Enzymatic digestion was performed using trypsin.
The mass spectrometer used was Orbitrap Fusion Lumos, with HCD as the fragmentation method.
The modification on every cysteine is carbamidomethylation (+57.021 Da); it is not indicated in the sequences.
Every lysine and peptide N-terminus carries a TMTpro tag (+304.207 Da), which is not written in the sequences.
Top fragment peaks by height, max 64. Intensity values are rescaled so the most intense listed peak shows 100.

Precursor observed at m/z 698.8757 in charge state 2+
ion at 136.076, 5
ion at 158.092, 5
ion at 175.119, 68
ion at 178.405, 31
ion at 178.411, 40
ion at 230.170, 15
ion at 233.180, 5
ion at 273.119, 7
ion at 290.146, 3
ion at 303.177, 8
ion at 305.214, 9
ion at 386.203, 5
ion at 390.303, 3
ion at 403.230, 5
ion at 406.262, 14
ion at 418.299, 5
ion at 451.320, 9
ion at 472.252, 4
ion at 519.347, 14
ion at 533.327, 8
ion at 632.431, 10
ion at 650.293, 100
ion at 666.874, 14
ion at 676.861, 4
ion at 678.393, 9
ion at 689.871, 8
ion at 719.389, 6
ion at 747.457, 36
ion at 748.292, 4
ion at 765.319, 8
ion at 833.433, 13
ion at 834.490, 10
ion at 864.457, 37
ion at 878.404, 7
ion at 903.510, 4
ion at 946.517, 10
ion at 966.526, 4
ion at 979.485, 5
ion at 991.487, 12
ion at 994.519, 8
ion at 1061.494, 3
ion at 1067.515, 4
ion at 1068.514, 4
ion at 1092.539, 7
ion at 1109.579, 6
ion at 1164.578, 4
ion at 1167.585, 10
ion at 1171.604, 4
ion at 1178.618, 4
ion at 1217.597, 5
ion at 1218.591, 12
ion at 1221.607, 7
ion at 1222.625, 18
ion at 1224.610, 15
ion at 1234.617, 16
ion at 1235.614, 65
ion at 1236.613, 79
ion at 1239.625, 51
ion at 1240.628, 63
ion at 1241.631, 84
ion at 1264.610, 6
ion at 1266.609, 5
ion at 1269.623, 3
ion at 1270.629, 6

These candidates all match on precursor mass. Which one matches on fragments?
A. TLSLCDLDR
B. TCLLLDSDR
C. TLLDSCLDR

C fits best. b and y ions with a match: 9 for A, 5 for B and 14 for C.

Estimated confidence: high, 99%
Peaks accounted for: 158.092 y1-NH3, 175.119 y1, 273.119 y2-NH3, 290.146 y2, 305.214 tag ion, 386.203 y3-NH3, 403.230 y3, 406.262 b1, 519.347 b2, 632.431 b3, 650.293 y5, 689.871 p-H2O^2, 747.457 b4, 748.292 y6-NH3, 765.319 y6, 834.490 b5, 878.404 y7, 966.526 a6, 991.487 y8, 994.519 b6, 1222.625 b8